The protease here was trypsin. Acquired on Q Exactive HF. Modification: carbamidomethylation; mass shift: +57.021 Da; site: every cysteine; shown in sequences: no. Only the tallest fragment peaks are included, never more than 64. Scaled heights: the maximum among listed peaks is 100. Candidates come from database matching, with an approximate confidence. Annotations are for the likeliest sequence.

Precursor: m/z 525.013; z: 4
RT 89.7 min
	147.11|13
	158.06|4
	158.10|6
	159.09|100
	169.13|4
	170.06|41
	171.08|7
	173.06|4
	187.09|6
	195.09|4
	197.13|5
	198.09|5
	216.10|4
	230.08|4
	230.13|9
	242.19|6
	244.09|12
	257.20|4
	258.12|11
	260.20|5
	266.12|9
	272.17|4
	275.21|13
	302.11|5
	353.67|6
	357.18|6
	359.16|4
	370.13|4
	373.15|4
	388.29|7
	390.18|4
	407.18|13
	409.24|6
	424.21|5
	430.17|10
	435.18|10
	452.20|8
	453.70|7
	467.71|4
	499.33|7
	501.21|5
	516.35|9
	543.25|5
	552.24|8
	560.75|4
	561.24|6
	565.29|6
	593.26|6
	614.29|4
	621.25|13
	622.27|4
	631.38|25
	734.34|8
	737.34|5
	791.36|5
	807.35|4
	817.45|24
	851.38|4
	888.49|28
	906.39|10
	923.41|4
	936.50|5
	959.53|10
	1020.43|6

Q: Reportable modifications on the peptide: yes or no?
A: No, none to report.

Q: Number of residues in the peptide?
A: Residues: 18.

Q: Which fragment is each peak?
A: y1+ +K = 147.11; y2+ +K = 275.21; y3+ +L = 388.29; y4+ +Q = 516.35; y5+ +D = 631.38; y6+ +W = 817.45; y6++ = 409.24; y7+ +A = 888.49; y8+ +A = 959.53; b2+ +WA = 258.12; b4+ +GH = 452.20; b8+ = 923.41; y2-H2O+ = 257.20; y4-NH3+ = 499.33; b9-NH3+ = 1020.43; b10-H2O++ = 560.75; b10-NH3++ = 561.24; a2+ = 230.13; a4+ = 424.21; int(GD) = 173.06; int(GH) = 195.09; int(NT-H2O) = 198.09; int(NT) = 216.10; int(DN) = 230.08; int(LK) = 242.19; int(DQ) = 244.09; int(AGH) = 266.12; int(WD) = 302.11; int(DQL) = 357.18; int(AWD) = 373.15; int(WDQ) = 430.17; int(AWDQ) = 501.21; immonium W = 159.09

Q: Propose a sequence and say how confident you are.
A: WAGHWLGDNTAAWDQLKK [confident]

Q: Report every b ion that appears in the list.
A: b2, b4 and b8.

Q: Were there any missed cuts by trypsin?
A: Number missed: 1, directly after K17.